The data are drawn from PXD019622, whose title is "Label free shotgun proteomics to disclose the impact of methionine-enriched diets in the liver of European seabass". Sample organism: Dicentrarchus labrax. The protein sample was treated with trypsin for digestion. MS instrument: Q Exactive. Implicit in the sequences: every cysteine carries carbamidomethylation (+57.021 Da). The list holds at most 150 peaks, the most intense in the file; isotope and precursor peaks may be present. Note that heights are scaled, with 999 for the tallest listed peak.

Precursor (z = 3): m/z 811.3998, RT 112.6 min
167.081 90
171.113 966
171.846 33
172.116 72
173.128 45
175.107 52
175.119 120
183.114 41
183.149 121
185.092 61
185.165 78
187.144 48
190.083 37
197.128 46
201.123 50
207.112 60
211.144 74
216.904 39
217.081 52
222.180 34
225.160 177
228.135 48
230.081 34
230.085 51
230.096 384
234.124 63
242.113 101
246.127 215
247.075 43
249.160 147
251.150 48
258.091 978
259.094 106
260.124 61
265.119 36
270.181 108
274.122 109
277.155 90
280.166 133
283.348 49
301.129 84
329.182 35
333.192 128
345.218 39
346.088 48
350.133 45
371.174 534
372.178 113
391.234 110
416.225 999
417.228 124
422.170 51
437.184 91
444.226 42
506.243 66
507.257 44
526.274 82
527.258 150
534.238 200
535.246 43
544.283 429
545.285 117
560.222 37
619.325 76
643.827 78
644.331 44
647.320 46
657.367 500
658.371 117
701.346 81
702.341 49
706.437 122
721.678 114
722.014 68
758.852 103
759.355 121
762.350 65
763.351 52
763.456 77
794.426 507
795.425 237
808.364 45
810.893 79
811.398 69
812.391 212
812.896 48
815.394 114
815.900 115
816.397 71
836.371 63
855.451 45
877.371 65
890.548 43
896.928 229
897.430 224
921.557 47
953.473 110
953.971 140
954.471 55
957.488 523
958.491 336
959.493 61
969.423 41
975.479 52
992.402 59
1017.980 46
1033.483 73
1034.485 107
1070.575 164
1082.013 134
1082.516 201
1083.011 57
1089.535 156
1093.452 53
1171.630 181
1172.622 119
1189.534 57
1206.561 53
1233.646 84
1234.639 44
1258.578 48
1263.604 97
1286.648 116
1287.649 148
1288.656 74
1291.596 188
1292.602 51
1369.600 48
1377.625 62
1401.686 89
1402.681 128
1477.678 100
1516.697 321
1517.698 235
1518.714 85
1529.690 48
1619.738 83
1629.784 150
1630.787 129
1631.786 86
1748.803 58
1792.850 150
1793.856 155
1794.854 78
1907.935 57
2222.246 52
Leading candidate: AVVPCIYLDDDTIYHLQPSGR [confident, 99%]
Molecular formula: C108H166N28O34S | Theoretical neutral mass: 2431.1842 Da | Explained intensity: 73% | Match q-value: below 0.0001 | Protein match: S-adenosylmethionine synthase (mat2ab, A0A8C4IQ86) | Organism: Dicentrarchus labrax | Neutral mass: 2431.178 Da | Residues the ladder does not order: A1-V2, P18-G20
Assigned peaks: PS-H2O internal = 167.081, b2 = 171.113, b2 13C = 172.116, y1 = 175.119, PS internal = 185.092, VP internal = 197.128, DT internal = 217.081, PC-CO internal = 230.096, PSG internal = 242.113, CI-CO internal = 246.127, IY-CO internal = 249.160, HL internal = 251.150, PC internal = 258.091, PC internal 13C = 259.094, b3 = 270.181, CI internal = 274.122, IY internal = 277.155, YH internal = 301.129, DDD internal = 346.088, PCI internal = 371.174, PCI internal 13C = 372.178, y4 = 416.225, y4 13C = 417.228, CIY internal = 437.184, y5-H2O = 526.274, PCIY internal = 534.238, PCIY internal 13C = 535.246, y5 = 544.283, y5 13C = 545.285, y11(2+) = 643.827, y11(2+) 13C = 644.331, PCIYL internal = 647.320, y6 = 657.367, y6 13C = 658.371, y12(2+) = 701.346, y18(3+) = 721.678, y18(3+) 13C = 722.014, y13(2+) = 758.852, y13(2+) 13C = 759.355, PCIYLD internal = 762.350, PCIYLD internal 13C = 763.351, y7 = 794.426, y7 13C = 795.425, prec(3+) = 811.398, y14(2+) = 815.394, y14(2+) 13C = 815.900, y14(2+) 13C2 = 816.397, y15(2+) = 896.928, y15(2+) 13C = 897.430, y16(2+) = 953.473, y16(2+) 13C = 953.971, y16(2+) 13C2 = 954.471, y8 = 957.488, y8 13C = 958.491, y8 13C2 = 959.493, y17(2+) = 1033.483, y9 = 1070.575, y18(2+) = 1082.013, y18(2+) 13C = 1082.516, y18(2+) 13C2 = 1083.011, y10 = 1171.630, y11 = 1286.648, y11 13C = 1287.649, y11 13C2 = 1288.656, y12 = 1401.686, y12 13C = 1402.681, y13 = 1516.697, y13 13C = 1517.698, y13 13C2 = 1518.714, y14 = 1629.784, y14 13C = 1630.787, y14 13C2 = 1631.786, y15 = 1792.850, y15 13C = 1793.856, y15 13C2 = 1794.854